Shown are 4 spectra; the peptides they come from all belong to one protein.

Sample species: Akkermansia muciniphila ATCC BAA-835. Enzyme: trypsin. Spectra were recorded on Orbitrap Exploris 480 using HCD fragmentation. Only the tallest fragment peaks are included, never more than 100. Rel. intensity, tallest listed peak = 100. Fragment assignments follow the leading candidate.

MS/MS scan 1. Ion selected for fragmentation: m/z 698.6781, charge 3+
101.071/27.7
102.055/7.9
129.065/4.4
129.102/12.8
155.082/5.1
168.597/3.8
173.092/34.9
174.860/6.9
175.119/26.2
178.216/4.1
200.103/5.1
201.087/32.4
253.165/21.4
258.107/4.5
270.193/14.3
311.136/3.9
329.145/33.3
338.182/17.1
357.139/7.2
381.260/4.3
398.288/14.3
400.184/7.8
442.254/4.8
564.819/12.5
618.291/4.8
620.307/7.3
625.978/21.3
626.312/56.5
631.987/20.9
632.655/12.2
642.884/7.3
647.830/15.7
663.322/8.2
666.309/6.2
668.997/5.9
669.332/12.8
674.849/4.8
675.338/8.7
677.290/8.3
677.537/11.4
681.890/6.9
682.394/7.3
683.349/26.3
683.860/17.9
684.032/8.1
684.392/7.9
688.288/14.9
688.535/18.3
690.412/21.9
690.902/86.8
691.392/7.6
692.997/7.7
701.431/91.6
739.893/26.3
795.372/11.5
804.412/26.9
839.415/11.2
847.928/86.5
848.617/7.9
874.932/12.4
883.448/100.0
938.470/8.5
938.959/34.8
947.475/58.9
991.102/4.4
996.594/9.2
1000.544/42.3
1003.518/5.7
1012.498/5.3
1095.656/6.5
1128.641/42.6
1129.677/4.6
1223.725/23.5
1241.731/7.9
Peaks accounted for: 101.071 -> Q immonium, 102.055 -> E immonium, 173.092 -> a2, 175.119 -> y1, 200.103 -> int QA, 201.087 -> b2, 258.107 -> int EQ, 311.136 -> b3-H2O, 329.145 -> b3, 338.182 -> y2, 400.184 -> b4, 631.987 -> y16+++, 647.830 -> y10++, 683.349 -> y11++, 739.893 -> y12++, 795.372 -> y6, 804.412 -> y13++, 839.415 -> y14-NH3++, 847.928 -> y14++, 874.932 -> y15-NH3++, 883.448 -> y15++, 938.470 -> y16-H2O++, 938.959 -> y16-NH3++, 947.475 -> y16++
Proposed sequence: AEQASELASRQKEQAEYR (99%)
Further peaks fit a co-eluting peptide: LRKPSDSVIVQR (2+, m/z 699.42): 270.193 -> b2, 398.288 -> b3, 701.431 -> y6, 1000.544 -> y9, 1095.656 -> b10, 1128.641 -> y10

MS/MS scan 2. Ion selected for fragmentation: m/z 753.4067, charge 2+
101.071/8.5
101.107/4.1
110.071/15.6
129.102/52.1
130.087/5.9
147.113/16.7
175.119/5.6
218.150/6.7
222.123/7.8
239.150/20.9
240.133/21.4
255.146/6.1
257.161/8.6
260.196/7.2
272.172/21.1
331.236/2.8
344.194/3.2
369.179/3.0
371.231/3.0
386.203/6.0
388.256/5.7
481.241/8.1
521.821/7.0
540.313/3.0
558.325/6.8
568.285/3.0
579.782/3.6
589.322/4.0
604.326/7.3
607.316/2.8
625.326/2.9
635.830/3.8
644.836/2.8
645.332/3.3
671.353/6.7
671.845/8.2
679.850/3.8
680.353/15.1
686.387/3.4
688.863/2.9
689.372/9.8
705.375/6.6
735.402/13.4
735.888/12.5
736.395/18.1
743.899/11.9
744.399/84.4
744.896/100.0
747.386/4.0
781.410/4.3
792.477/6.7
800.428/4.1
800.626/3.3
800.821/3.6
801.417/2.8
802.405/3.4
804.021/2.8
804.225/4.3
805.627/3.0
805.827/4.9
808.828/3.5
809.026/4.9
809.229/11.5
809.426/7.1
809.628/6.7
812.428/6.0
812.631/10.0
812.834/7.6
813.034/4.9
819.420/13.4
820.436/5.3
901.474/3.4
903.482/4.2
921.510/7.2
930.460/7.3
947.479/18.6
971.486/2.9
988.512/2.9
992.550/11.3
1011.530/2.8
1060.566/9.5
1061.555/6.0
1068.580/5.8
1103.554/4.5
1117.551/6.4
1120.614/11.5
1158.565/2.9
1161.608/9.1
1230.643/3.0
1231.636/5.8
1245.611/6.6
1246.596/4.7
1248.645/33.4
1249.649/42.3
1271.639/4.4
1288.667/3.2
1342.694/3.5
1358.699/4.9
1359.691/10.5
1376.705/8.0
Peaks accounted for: 101.071 -> a1, 101.107 -> K immonium, 129.102 -> y1-H2O, 130.087 -> y1-NH3, 147.113 -> y1, 218.150 -> y2, 239.150 -> b2-H2O, 240.133 -> b2-NH3, 257.161 -> b2, 331.236 -> y3, 369.179 -> b3-NH3, 386.203 -> b3, 579.782 -> b10-NH3++, 625.326 -> y11++, 635.830 -> b11-H2O++, 644.836 -> b11++, 645.332 -> b11++ isotope, 671.353 -> b12-H2O++, 671.845 -> b12-NH3++, 680.353 -> b12++, 689.372 -> y12++, 744.399 -> parent-H2O++, 744.896 -> parent-NH3++, 792.477 -> y7, 921.510 -> y8, 992.550 -> y9, 1120.614 -> y10, 1158.565 -> b10-NH3, 1231.636 -> y11-H2O, 1249.649 -> y11, 1271.639 -> b11-NH3, 1288.667 -> b11, 1342.694 -> b12-NH3, 1359.691 -> b12
Proposed sequence: QKEQAEYRAALAK (99%)

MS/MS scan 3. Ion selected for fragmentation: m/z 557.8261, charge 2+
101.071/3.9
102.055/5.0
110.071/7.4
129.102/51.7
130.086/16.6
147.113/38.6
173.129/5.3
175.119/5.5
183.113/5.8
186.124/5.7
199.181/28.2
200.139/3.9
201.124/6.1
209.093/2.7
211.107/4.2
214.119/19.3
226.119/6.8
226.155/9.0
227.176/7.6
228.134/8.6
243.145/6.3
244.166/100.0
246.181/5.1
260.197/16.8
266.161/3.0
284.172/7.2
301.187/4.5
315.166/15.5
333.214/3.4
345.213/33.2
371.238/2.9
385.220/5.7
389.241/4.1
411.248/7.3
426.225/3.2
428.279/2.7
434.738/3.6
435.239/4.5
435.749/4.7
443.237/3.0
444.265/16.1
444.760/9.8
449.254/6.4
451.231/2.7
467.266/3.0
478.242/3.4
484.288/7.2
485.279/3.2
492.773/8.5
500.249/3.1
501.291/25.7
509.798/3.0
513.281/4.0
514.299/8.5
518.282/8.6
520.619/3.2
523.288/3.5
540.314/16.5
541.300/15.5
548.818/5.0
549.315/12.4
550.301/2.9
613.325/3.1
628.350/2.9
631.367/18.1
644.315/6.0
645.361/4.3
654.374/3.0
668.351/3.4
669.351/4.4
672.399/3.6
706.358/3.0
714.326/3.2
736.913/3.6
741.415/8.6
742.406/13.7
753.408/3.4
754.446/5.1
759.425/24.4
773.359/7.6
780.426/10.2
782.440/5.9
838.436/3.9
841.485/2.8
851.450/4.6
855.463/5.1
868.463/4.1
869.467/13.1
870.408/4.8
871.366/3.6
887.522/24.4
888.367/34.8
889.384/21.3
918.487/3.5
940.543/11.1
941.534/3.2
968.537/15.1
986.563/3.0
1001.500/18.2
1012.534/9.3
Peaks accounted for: 101.071 -> Q immonium, 102.055 -> E immonium, 129.102 -> y1-H2O, 130.086 -> y1-NH3, 147.113 -> y1, 200.139 -> a2, 211.107 -> b2-NH3, 228.134 -> b2, 260.197 -> y2, 389.241 -> y3, 435.749 -> y7-NH3++, 444.265 -> y7++, 467.266 -> b4-NH3, 484.288 -> b4, 492.773 -> y8-NH3++, 518.282 -> y4, 548.818 -> parent-H2O++, 549.315 -> parent-NH3++, 631.367 -> y5, 741.415 -> y6-H2O, 742.406 -> y6-NH3, 759.425 -> y6, 838.436 -> b7-NH3, 855.463 -> b7, 887.522 -> y7, 940.543 -> a8, 968.537 -> b8
Proposed sequence: INKQIEELK (99%)
Further peaks fit a co-eluting peptide: ILDEMQTHK (2+, m/z 557.78): 227.176 -> b2, 284.172 -> y2, 385.220 -> y3, 513.281 -> y4, 644.315 -> y5, 773.359 -> y6

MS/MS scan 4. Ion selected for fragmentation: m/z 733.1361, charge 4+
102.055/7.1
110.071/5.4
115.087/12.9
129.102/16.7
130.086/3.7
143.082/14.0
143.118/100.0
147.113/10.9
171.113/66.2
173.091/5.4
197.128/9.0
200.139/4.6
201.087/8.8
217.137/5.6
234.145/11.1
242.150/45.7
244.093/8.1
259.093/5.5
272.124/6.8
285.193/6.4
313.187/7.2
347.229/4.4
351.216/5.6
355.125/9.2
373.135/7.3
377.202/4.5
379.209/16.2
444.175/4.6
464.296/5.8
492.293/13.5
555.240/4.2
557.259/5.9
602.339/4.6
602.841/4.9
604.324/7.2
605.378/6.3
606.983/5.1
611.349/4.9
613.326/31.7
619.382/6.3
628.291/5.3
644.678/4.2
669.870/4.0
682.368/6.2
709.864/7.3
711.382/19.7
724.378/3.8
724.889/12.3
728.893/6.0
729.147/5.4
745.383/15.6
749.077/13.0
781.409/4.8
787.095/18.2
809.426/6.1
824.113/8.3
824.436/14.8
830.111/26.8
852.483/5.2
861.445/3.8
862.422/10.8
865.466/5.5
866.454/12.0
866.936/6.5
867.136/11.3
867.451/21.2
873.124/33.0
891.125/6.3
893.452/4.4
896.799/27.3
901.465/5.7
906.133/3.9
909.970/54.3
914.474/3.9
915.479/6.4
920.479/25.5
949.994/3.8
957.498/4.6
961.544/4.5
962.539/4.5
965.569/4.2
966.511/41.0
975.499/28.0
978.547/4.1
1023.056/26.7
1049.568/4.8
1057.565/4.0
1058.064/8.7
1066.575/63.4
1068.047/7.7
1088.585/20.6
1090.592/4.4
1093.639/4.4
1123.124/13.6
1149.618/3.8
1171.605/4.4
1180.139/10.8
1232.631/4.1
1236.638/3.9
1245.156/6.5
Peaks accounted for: 102.055 -> E immonium, 115.087 -> int AA-CO, 129.102 -> y1-H2O, 130.086 -> y1-NH3, 143.082 -> int AA, 143.118 -> a2, 147.113 -> y1, 171.113 -> b2, 173.091 -> int AE-CO, 200.139 -> int KA, 201.087 -> int AE, 234.145 -> y2, 242.150 -> b3, 244.093 -> int EN, 259.093 -> int EE, 272.124 -> int AAE, 285.193 -> a4, 313.187 -> b4, 347.229 -> y3, 355.125 -> int EEN-H2O, 373.135 -> int EEN, 444.175 -> int AEEN, 604.324 -> y5, 606.983 -> y16+++, 644.678 -> y17+++, 682.368 -> y18+++, 709.864 -> y12++, 711.382 -> y19+++, 745.383 -> y13++, 749.077 -> y20+++, 787.095 -> y21+++, 809.426 -> y14++, 830.111 -> y22+++, 866.454 -> y15++, 873.124 -> y23+++, 896.799 -> y24+++, 901.465 -> y16-NH3++, 909.970 -> y16++, 920.479 -> y25+++, 957.498 -> y17-H2O++, 966.511 -> y17++, 1023.056 -> y18++, 1057.565 -> y19-H2O++, 1058.064 -> y19-NH3++, 1066.575 -> y19++, 1123.124 -> y20++, 1180.139 -> y21++, 1232.631 -> y10
Proposed sequence: GLAAEENLSLISNKASVTQQRDEQLSK (99%)
Further peaks fit a co-eluting peptide: AGIHIINLEETEK (2+, m/z 733.90): 377.202 -> y3, 379.209 -> b4, 492.293 -> b5, 605.378 -> b6, 862.422 -> y7, 961.544 -> b9, 975.499 -> y8, 1088.585 -> y9, 1090.592 -> b10

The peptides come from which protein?
Uncharacterized protein (Amuc_1230, B2URH0).

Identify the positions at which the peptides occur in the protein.
GLAAEENLSLISNKASVTQQRDEQLSK (64-90), INKQIEELK (108-116), AEQASELASRQKEQAEYR (163-180), QKEQAEYRAALAK (173-185).

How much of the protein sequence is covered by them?
They cover 22% of the protein, 59 of its 271 residues.